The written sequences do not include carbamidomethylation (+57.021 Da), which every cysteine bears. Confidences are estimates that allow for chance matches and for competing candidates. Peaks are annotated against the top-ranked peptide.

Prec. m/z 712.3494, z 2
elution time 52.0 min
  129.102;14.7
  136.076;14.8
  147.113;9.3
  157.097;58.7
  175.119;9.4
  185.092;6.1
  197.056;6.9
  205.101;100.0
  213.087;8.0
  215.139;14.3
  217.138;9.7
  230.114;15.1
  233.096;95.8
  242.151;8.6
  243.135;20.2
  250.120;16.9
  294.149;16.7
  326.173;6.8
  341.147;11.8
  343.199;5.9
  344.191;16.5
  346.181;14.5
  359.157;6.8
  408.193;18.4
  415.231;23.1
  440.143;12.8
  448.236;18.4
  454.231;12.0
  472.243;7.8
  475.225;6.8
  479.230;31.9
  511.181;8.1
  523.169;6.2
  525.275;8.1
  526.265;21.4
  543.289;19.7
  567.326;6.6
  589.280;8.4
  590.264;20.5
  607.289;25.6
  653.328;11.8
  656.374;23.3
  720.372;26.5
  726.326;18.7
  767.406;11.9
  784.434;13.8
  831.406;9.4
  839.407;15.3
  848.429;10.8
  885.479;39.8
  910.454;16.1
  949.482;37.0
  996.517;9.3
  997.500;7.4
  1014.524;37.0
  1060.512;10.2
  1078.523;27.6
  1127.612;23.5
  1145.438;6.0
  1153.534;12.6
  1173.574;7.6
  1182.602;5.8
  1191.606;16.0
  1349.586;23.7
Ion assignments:
y1 +K: 147.113
y2 +M[Oxidation]: 294.149
y3 +N: 408.193
y4 +A: 479.230
y5 +Q: 607.289
y6 +I: 720.372
y7 +Q: 848.429
y8 +T: 949.482
y9 +E: 1078.523
y10 +I: 1191.606
b2 +TM: 233.096
b3 +I: 346.181
b4 +E: 475.225
y1-H2O: 129.102
y4-CH4SO: 415.231
y5-CH4SO: 543.289
y5-NH3: 590.264
y6-CH4SO: 656.374
y7-CH4SO: 784.434
y7-NH3: 831.406
y8-CH4SO: 885.479
y9-CH4SO: 1014.524
y9-H2O: 1060.512
y10-CH4SO: 1127.612
a2: 205.101
int IE-CO: 215.139
int TQ: 230.114
int QI: 242.151
int IE: 243.135
int ETQ-H2O: 341.147
int TQI: 343.199
int ETQ: 359.157
int IETQ: 472.243
Ranking:
1. TMIETQIQANM[Oxidation]K | 0.99
PTMs: oxidation on M11
Elemental formula: C58H102N16O21S2
Monoisotopic mass: 1422.6847 Da
Matched intensity: 65%
Bonds covered: 10 of 11
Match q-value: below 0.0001
Residues the ladder does not order: T1-M2

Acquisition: Conditions of this sample: organism: Cuerna striata; material: spermatostyles (pooled from several males); extract: SDS-PAGE gel slice, in-gel tryptic digest; fraction: gel slice 3. The proteins had been digested by trypsin. Spectra from Orbitrap Fusion Lumos.